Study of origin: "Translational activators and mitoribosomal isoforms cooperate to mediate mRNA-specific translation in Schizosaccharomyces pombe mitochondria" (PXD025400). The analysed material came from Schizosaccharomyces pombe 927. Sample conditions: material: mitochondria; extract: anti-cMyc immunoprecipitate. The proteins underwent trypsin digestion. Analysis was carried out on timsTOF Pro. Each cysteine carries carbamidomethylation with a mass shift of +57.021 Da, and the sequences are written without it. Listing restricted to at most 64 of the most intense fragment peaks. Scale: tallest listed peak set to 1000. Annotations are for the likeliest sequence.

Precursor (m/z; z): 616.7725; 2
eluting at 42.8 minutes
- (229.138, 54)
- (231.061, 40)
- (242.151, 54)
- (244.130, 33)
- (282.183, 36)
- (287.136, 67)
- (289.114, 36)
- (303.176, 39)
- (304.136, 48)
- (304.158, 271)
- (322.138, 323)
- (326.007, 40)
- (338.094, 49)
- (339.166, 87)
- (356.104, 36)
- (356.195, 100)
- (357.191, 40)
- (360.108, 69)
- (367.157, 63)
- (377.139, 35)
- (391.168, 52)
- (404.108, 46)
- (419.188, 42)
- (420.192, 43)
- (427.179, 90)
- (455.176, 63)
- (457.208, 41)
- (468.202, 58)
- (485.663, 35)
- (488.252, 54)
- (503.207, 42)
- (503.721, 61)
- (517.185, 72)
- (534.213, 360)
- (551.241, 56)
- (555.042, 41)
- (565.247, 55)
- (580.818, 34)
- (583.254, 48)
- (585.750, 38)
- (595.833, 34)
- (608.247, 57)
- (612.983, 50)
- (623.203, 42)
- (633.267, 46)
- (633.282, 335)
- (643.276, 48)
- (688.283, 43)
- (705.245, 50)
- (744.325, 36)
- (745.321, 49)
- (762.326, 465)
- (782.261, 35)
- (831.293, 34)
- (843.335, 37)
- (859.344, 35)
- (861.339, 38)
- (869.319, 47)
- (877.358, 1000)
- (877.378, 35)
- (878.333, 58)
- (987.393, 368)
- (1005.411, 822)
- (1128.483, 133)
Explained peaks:
mz,ion
231.061,internal DD
242.151,internal LQ
287.136,y2-NH3
304.158,y2
339.166,b3-NH3
356.195,b3
419.188,y3
503.207,y8++
517.185,y4-NH3
534.213,y4
551.241,y9-NH3++
633.282,y5
744.325,y6-H2O
762.326,y6
859.344,y7-H2O
877.358,y7
987.393,y8-H2O
1005.411,y8
Rank 1: NLQDEVDDER (secure, 99%)
Modified residues: none; Error: -1.0 ppm; Backbone bonds with an ion: 7 of 9; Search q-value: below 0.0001; Species: Schizosaccharomyces pombe; Order taken from the database: N1-L2, E9-R10